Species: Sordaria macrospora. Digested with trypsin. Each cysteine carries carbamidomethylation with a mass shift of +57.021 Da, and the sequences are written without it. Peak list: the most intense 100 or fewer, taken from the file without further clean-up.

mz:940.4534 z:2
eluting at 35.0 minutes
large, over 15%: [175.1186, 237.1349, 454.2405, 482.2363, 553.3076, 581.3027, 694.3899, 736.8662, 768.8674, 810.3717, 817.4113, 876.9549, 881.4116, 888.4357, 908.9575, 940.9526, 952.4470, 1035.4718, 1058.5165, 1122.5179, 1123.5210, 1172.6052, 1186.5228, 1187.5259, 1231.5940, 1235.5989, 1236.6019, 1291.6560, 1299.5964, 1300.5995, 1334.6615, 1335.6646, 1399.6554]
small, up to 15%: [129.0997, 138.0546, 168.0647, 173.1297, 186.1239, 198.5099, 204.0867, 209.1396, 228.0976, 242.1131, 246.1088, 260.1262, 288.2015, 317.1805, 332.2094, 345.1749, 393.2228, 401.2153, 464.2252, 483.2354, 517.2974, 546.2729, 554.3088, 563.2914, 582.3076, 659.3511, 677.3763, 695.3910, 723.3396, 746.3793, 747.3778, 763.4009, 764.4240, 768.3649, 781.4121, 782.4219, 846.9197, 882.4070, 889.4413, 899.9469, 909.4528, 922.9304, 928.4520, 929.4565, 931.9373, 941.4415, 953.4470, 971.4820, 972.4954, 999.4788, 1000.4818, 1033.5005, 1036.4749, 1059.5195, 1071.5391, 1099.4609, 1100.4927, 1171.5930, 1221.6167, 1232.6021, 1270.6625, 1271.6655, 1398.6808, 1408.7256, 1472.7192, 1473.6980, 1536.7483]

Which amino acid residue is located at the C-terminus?
R (arginine).

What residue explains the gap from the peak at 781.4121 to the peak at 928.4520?
A difference of 147.0399 is observed; it matches methionine (M) with oxidation, residue mass 147.0354.

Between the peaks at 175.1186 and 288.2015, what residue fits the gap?
The gap equals 113.0829 and corresponds to leucine or isoleucine (L/I), which has a residue mass of 113.0841.

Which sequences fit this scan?
STGVHVLSM(ox)AASGSSGM(ox)LR
Estimated confidence: secure, 99%

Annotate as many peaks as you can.
b(6)	581.3027
y(13)-CH4SO	1235.5989
b(5)	482.2363
y(12)-CH4SO	1122.5179
b(7)	694.3899
y(13)	1299.5964
y(12)	1186.5228
y(13)-CH4SO iso1	1236.6019
y(13) iso1	1300.5995
a(6)	553.3076
y(14)-CH4SO	1334.6615
y(14)-CH4SO iso1	1335.6646
y(12)-CH4SO iso1	1123.5210
y(10)	952.4470
y(8)	810.3717
a(5)	454.2405
y(9)	881.4116
y(18)-NH3++	888.4357
int VH	237.1349
y(1)	175.1186
y(9)-CH4SO	817.4113
y(12) iso1	1187.5259
b(5)-H2O	464.2252
y(7)	723.3396
b(6)-H2O	563.2914
b(7) iso1	695.3910
b(6) iso1	582.3076
parent-NH3++	931.9373
b(3)-H2O	228.0976
b(8)	781.4121
int VH-CO	209.1396
b(9)	928.4520
y(8)-CH4SO	746.3793
b(5) iso1	483.2354
b(10)	999.4788
y(10) iso1	953.4470
y(15)++	768.3649
y(9) iso1	882.4070
a(4)	317.1805
int GVHV	393.2228
y(14)	1398.6808
b(10) iso1	1000.4818
b(3)	246.1088
b(4)	345.1749
b(8)-H2O	763.4009
a(6) iso1	554.3088
b(8) iso1	782.4219
y(8)-CH4SO iso1	747.3778
b(9) iso1	929.4565
y(2)	288.2015

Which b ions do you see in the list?
b3, b4, b5, b6, b7, b8, b9 and b10.

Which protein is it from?
Fruit body lectin homologue (tap1, Q50IV4), residues 37 to 55.

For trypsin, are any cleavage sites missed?
Count: 0.

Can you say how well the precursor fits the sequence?
The expected m/z is 940.4537, making the error -0.3 ppm.